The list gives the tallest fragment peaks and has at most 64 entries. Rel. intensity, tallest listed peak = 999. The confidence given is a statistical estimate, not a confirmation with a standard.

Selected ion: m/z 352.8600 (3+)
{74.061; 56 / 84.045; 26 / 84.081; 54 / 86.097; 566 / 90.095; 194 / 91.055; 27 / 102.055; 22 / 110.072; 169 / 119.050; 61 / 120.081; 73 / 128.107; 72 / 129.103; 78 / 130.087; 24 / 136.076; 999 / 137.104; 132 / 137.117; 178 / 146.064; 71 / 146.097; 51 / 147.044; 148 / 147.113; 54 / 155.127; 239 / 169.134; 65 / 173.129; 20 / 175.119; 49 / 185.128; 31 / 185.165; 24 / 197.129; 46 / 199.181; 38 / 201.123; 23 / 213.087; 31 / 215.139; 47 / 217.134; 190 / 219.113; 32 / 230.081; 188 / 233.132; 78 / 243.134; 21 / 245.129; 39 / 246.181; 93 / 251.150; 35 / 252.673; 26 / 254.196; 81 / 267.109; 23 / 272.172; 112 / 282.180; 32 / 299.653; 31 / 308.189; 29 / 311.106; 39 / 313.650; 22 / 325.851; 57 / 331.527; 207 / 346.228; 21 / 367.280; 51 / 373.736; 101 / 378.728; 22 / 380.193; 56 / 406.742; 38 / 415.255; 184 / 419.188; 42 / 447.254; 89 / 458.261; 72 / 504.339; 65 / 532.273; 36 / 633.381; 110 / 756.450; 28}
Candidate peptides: {"YM[Oxidation]IEHLVK[Label:13C(6)15N(2)]": 0.99}
Chemical formula: C42[13C]6H77N9[15N]2O13S; Error: +1.6 ppm; Share of listed intensity explained: 57%; Protein: Serine/threonine-protein kinase polo (polo, P52304); Location: 466-473; Organism: Drosophila melanogaster; Measured neutral mass: 1055.558 Da
Annotation: 84.05 imm(E-H2O), 86.10 imm(L/I), 102.06 imm(E), 110.07 imm(H), 136.08 imm(Y), 137.12 y1-H2O, 155.13 y1, 215.14 IE-CO internal, 243.13 IE internal, 251.15 HL internal, 252.67 y4++, 254.20 y2, 267.11 EH internal, 308.19 y5-H2O++, 311.11 b2, 331.53 precursor-CH4SO+++, 367.28 y3, 373.74 y6++, 380.19 IEH internal, 415.26 y7-CH4SO++, 447.25 y7++, 504.34 y4, 633.38 y5

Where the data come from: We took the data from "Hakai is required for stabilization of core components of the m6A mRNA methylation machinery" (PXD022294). The origin of the sample is Drosophila melanogaster. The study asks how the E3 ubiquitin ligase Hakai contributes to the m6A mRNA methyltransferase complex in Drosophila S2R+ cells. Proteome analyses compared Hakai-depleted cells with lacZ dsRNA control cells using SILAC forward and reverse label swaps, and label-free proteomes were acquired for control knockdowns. Protein cleavage by trypsin. Fragment spectra were generated by HCD and measured on Q Exactive Plus.